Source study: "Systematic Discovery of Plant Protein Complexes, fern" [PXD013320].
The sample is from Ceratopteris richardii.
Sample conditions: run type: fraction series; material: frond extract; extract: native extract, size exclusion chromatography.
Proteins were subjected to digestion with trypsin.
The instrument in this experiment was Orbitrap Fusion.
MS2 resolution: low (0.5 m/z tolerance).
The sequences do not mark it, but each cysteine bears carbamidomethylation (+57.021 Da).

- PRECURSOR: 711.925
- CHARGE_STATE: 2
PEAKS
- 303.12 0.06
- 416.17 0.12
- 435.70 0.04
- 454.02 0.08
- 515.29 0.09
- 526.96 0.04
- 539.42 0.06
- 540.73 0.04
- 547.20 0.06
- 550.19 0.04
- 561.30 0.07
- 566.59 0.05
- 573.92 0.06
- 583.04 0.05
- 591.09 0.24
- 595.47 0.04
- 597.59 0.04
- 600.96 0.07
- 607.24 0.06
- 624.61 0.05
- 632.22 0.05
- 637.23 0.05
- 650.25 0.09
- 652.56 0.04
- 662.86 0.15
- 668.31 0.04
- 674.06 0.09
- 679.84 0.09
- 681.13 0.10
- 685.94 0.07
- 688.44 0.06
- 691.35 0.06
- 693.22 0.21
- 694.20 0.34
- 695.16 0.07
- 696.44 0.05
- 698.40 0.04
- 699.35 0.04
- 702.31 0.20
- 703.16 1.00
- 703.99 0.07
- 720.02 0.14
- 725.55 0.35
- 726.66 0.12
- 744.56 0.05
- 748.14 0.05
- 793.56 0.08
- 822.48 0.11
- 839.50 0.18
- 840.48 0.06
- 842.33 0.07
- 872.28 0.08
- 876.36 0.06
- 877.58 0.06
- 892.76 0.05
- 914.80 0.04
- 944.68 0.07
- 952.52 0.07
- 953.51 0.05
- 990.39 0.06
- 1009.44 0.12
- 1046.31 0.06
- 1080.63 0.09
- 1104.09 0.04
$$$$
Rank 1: QTLAGLNPIVIQR (prob. 99%)
Calculated monoisotopic mass: 1421.8354 Da
Share of listed intensity explained: 37%
Backbone bonds with an ion: 7 of 12
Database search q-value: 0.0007
Species: Ceratopteris richardii
Residues whose order the peaks leave open: Q1-L3, A4-G5, P8-I9, Q12-R13
Matched peaks:
  303.12 y2+
  416.17 y3+
  515.29 y4+
  698.40 b7+
  703.16 prec-H2O++
  725.55 y6+
  726.66 y6+ isotope
  822.48 y7-NH3+
  839.50 y7+
  840.48 y7+ isotope
  952.52 y8+
  953.51 y8+ isotope
  1080.63 y10+